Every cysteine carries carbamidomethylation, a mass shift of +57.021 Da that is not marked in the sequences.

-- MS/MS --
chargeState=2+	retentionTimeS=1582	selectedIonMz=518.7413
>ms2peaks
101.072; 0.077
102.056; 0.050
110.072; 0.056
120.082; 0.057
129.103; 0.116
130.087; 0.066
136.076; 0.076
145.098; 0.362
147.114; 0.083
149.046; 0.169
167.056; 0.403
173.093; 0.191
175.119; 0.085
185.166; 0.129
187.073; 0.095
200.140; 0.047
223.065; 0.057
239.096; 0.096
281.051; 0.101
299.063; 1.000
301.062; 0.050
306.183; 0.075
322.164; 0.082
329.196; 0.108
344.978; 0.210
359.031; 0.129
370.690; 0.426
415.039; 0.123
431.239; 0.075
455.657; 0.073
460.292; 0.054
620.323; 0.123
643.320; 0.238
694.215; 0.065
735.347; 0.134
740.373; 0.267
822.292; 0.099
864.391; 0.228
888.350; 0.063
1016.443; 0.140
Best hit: TAEDYQGPR
Estimated probability: 99%
PTMs: none | Formula: C43H65N13O17 | Calculated mass: 1035.4621 Da | Cleavages seen: 5 of 8 | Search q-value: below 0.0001 | Protein: protein disulfide-isomerase (PDI1, A0A1D8PR99) | Position in protein: 125-133 | Taxon: Candida albicans | Precursor neutral mass: 1035.468 Da | Residues the ladder does not order: T1-A2, Y5-Q6, G7-P8
Matched peaks:
175.119	y1 +R
329.196	y3 +GP
620.323	y5 +YQ
735.347	y6 +D
864.391	y7 +E
173.093	b2 +TA
145.098	a2
101.072	imm. Q
102.056	imm. E
136.076	imm. Y

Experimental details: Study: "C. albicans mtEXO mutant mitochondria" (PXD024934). The sample was sourced from Candida albicans. Conditions of this sample: material: isolated mitochondria; extract: FASP trypsin digest. Cleaved with trypsin. Fragmentation was carried out by HCD, with LTQ Orbitrap Elite as the instrument.